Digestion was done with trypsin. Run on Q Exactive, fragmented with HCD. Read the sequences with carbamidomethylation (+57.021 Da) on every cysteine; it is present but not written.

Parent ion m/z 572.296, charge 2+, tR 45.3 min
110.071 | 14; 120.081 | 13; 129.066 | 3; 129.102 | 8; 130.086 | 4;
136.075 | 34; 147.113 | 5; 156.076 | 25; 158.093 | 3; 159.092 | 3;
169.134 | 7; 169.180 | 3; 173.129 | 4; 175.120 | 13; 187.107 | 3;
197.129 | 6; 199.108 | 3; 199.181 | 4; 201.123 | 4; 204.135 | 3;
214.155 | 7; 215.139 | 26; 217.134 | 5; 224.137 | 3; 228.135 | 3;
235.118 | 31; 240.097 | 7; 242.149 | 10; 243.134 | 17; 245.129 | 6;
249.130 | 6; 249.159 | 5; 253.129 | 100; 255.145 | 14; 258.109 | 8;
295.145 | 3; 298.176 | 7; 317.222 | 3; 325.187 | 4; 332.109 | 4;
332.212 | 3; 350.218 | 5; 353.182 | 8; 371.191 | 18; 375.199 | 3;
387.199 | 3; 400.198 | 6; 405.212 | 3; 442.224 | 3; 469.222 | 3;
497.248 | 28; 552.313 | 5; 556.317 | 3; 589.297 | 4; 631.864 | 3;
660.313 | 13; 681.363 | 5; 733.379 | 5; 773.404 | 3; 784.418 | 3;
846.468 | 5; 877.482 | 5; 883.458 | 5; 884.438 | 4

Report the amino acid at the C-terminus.
Histidine (H).

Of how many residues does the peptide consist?
Residues: 9.

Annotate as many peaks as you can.
* 156.076 = y1 +H
* 253.129 = y2 +P
* 400.198 = y3 +F
* 497.248 = y4 +P
* 249.130 = y4++
* 660.313 = y5 +Y
* 773.404 = y6 +L
* 387.199 = y6++
* 243.134 = b2 +IE
* 371.191 = b3 +Q
* 235.118 = y2-H2O
* 884.438 = y7-NH3
* 353.182 = b3-H2O
* 215.139 = a2
* 214.155 = QL-CO internal
* 217.134 = PF-CO internal
* 240.097 = EQ-H2O internal
* 242.149 = QL internal
* 245.129 = PF internal
* 258.109 = EQ internal
* 405.212 = QLY internal
* 110.071 = imm(H)
* 120.081 = imm(F)
* 136.075 = imm(Y)

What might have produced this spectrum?
IEQLYPFPH
Posterior probability: 99%

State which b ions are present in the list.
b2 and b3.

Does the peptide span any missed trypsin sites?
No, none.

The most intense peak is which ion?
mz=253.129; ion=y2; description=the last 2 residues (PH), charge 1+